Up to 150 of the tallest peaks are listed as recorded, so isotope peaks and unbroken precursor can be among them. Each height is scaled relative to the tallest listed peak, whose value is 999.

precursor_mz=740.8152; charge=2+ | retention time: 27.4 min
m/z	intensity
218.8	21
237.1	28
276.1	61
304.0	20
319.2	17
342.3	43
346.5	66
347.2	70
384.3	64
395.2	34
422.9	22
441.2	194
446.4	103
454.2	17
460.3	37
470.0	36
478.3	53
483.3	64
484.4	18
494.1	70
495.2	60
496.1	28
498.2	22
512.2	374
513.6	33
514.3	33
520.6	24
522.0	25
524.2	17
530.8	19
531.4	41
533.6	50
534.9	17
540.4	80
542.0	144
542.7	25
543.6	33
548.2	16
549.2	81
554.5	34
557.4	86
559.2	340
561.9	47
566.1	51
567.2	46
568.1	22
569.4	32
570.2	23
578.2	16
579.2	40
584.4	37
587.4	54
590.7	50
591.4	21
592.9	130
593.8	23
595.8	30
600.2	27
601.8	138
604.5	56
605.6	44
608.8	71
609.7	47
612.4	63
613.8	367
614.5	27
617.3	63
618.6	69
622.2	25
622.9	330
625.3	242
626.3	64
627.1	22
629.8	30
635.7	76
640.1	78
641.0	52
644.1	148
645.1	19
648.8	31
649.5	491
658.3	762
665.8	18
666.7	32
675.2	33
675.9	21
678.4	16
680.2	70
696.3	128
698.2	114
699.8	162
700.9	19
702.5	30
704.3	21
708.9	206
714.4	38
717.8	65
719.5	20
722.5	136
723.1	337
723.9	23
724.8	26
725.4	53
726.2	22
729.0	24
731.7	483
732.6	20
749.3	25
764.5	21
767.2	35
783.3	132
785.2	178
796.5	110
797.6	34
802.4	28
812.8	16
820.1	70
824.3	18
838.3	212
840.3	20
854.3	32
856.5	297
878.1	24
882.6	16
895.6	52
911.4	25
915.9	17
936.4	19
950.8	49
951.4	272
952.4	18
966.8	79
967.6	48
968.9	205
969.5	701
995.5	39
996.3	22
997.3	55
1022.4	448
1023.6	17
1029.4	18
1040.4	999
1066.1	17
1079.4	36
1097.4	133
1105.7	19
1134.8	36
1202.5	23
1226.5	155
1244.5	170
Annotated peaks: {"237.1": "y2", "384.3": "y3", "441.2": "y4", "512.2": "y5", "625.3": "y6", "696.3": "y7", "783.3": "y8", "698.2": "b6", "785.2": "b7", "856.5": "b8", "969.5": "b9", "1040.4": "b10", "1097.4": "b11", "549.2": "b11^2", "1244.5": "b12", "622.9": "b12^2", "658.3": "b13^2", "680.2": "b6-18", "767.2": "b7-18", "838.3": "b8-18", "1022.4": "b10-18", "1079.4": "b11-18", "1226.5": "b12-18", "951.4": "b9-18 or y10-17", "731.7": "parent-18^2", "626.3": "y6 iso1"}
Peptide call: EDMHNASALAGM(ox)AF
How sure: confident, 99%
Elemental formula: C61H93N17O22S2 | Calculated monoisotopic mass: 1479.6123 Da | Explained intensity: 49% | Backbone bonds with an ion: 8 of 13 | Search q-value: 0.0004 | Species: Acetobacterium wieringae | Measured neutral mass: 1479.616 Da | Cleavage: one end was not made by the enzyme | Residues whose order the peaks leave open: E1-A6

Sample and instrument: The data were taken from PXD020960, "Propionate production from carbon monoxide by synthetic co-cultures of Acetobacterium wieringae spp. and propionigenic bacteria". Organisms in this study: Acetobacterium wieringae and Anaerotignum neopropionicum DSM 3847. The sample was digested using trypsin. How were the spectra acquired? On LTQ Orbitrap, using CID. Expect fragment mass errors of up to 0.5 m/z.